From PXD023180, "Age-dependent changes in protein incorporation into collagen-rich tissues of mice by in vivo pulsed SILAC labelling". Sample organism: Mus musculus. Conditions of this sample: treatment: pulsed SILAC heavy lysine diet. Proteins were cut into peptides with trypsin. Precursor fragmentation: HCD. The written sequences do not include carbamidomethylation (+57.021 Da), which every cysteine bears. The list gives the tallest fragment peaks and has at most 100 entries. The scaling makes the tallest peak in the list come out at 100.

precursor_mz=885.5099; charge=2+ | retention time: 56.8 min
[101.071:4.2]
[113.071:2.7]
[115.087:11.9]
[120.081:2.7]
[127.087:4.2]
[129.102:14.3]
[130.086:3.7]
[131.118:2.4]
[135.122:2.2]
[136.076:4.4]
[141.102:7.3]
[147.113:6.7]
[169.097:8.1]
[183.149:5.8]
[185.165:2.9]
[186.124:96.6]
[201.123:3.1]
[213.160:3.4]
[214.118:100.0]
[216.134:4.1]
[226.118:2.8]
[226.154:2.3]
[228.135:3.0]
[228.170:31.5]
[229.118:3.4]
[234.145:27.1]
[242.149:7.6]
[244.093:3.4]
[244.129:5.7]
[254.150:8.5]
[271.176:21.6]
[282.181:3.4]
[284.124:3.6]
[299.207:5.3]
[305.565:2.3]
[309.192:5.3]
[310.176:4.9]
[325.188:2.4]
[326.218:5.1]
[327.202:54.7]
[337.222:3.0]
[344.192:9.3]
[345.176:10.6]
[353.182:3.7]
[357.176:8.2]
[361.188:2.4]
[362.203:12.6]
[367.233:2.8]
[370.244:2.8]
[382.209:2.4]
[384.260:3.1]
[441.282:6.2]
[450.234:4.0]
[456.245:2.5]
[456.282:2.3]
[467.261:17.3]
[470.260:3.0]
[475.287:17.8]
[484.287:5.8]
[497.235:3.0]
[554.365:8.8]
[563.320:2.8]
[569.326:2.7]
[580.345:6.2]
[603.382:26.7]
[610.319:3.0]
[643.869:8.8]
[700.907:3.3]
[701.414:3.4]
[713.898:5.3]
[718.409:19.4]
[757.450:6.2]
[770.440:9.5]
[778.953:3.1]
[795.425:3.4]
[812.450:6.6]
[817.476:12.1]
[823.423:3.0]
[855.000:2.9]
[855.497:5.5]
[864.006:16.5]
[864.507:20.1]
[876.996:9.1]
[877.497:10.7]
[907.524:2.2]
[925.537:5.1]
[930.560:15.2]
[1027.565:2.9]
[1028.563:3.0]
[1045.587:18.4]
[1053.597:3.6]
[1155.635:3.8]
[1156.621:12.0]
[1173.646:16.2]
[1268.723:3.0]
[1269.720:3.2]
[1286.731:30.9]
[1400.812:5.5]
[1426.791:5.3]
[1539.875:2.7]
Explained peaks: 147.11 [y1 +K] | 234.15 [y2 +S] | 362.20 [y3 +Q] | 475.29 [y4 +L] | 603.38 [y5 +K] | 718.41 [y6 +D] | 817.48 [y7 +V] | 930.56 [y8 +L] | 1045.59 [y9 +D] | 1173.65 [y10 +Q] | 1286.73 [y11 +L] | 643.87 [y11²⁺] | 778.95 [y13²⁺ +LR(cit)] | 214.12 [b2 +NV] | 327.20 [b3 +L] | 484.29 [b4 +R(cit)] | 812.45 [b14²⁺] | 129.10 [y1-H2O] | 130.09 [y1-NH3] | 216.13 [y2-H2O] | 344.19 [y3-H2O] | 345.18 [y3-NH3] | 1028.56 [y9-NH3] | 1155.64 [y10-H2O] | 1156.62 [y10-NH3] | 1268.72 [y11-H2O] | 1426.79 [y12-NH3] | 713.90 [y12-NH3²⁺] | 1539.88 [y13-NH3] | 770.44 [y13-NH3²⁺] | 309.19 [b3-H2O] | 310.18 [b3-NH3] | 467.26 [b4-NH3] | 580.35 [b5-NH3] | 823.42 [b7-NH3] | 186.12 [a2] | 299.21 [a3] | 877.00 [parent-NH3²⁺] | 185.17 [int(VL-CO)] | 201.12 [int(DL-CO)] | 213.16 [int(VL)] | 229.12 [int(DL)] | 242.15 [int(LQ)] | 244.09 [int(QD)] | 244.13 [int(DK)] | 271.18 [int(LR(cit))] | 357.18 [int(LQD)] | 370.24 [int(VLR(cit))] | 384.26 [int(LR(cit)L)] | 456.25 [int(QDLV)] | 456.28 [int(LVDK)] | 470.26 [int(LQDL)] | 101.07 [immonium Q] | 877.50 [parent-NH3²⁺ M+1] | 1269.72 [y11-H2O M+1]
Best candidate: NVLR(cit)LQDLVDKLQSK [high]
Modified residues: citrullination on R4
Formula: C77H136N22O25
Monoisotopic mass: 1769.0047 Da
Cleavages seen: 13 of 14
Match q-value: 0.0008
Protein match: Myosin-1 (Myh1, Q5SX40)
Protein positions: 1867-1881
Measured neutral mass: 1769.005 Da